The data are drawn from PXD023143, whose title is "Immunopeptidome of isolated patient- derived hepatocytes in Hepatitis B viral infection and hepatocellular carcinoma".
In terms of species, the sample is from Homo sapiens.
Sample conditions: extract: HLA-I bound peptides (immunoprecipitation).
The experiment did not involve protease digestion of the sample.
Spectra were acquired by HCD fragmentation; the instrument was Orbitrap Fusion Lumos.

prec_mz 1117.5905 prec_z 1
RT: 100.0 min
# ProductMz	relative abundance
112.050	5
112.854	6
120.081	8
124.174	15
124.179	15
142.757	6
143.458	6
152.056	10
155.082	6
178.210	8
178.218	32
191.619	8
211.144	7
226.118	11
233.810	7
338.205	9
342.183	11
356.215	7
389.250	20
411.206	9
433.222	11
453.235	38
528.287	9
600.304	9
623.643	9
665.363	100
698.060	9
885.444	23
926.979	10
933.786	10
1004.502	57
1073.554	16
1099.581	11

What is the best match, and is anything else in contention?
[-17.0265]-QLLDFERTL (99%)

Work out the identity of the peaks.
120.081 [Imm-F], 338.205 [b3], 389.250 [y3], 433.222 [int FER], 453.235 [b4], 600.304 [b5], 665.363 [y5], 885.444 [b7], 1099.581 [precursor-H2O]

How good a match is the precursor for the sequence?
The calculated m/z is 1117.5888, so the error is +1.5 ppm.

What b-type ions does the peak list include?
b3, b4, b5 and b7.

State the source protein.
Dual specificity protein phosphatase 6 (DUSP6, Q16828), residues 339 to 347; number of other genes with the same peptide: 1.